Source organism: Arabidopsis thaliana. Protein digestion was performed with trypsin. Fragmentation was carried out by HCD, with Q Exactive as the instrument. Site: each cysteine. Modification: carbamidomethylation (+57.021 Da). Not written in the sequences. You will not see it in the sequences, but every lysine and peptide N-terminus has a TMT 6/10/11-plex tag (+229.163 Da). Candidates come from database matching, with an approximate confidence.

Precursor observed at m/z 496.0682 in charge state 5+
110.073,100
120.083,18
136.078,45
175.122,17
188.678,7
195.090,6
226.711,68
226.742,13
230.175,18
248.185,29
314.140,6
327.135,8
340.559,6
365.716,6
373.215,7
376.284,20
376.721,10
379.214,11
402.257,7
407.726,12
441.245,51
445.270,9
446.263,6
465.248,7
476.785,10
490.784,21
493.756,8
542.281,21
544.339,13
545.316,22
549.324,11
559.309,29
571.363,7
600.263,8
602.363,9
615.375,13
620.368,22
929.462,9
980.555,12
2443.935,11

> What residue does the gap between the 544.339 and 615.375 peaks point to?
Here the gap is 71.036, a match for alanine (A) with its residue mass of 71.037.

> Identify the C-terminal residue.
The residue is arginine (R).

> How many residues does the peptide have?
The peptide has 21 residues.

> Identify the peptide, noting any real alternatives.
ASGVAHEVHIYPGN(deam)GHAFLNR - very strong, 98%

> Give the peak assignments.
175.122 [y1]; 402.257 [y3]; 549.324 [y4]; 620.368 [y5]; 379.214 [y6^2]; 407.726 [y7^2]; 929.462 [y8]; 465.248 [y8^2]; 493.756 [y9^2]; 542.281 [y10^2]; 445.270 [b3]; 544.339 [b4]; 615.375 [b5]; 376.721 [b6^2]; 441.245 [b7^2]; 980.555 [b8]; 490.784 [b8^2]; 559.309 [b9^2]; 373.215 [b9^3]; 195.090 [internal GH]; 327.135 [internal PGN(deam)G]; 110.073 [H immonium]; 120.083 [F immonium]; 136.078 [Y immonium]; 230.175 [tag ion]

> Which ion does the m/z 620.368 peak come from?
The ion at m/z 620.368 is y5, corresponding to the last 5 residues (AFLNR), charge 1+.